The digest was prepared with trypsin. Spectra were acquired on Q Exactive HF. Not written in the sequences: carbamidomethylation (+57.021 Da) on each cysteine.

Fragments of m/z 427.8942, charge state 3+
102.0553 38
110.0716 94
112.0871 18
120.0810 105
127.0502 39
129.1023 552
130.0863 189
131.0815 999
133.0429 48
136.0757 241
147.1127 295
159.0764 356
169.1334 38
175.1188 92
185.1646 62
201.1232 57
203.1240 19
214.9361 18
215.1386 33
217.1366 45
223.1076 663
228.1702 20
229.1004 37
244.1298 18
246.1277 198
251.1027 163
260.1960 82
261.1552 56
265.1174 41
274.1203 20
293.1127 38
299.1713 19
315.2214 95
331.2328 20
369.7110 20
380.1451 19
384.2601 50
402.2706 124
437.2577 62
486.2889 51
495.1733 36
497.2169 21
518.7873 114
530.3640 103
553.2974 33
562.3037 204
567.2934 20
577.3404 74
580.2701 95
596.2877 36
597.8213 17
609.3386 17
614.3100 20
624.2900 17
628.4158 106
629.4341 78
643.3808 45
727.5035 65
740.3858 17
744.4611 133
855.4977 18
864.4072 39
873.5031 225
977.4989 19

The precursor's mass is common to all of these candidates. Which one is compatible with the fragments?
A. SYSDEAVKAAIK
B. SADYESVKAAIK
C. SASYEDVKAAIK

Answer: C
Totals of matched b and y ions: 9 for A, 10 for B and 14 for C.

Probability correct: 99%
Fragment ions: 147.1127 y1; 260.1960 y2; 331.2328 y3; 402.2706 y4; 530.3640 y5; 629.4341 y6; 315.2214 y6^2; 744.4611 y7; 873.5031 y8; 437.2577 y8^2; 518.7873 y9^2; 562.3037 y10^2; 597.8213 y11^2; 159.0764 b2; 129.1023 y1-18; 130.0863 y1-17; 384.2601 y4-18; 855.4977 y8-18; 553.2974 y10-18^2; 131.0815 a2; 223.1076 int(SY-28); 228.1702 int(VK); 251.1027 int(SY); 265.1174 int(YE-28); 293.1127 int(YE); 380.1451 int(SYE); 495.1733 int(SYED); 102.0553 imm. E; 136.0757 imm. Y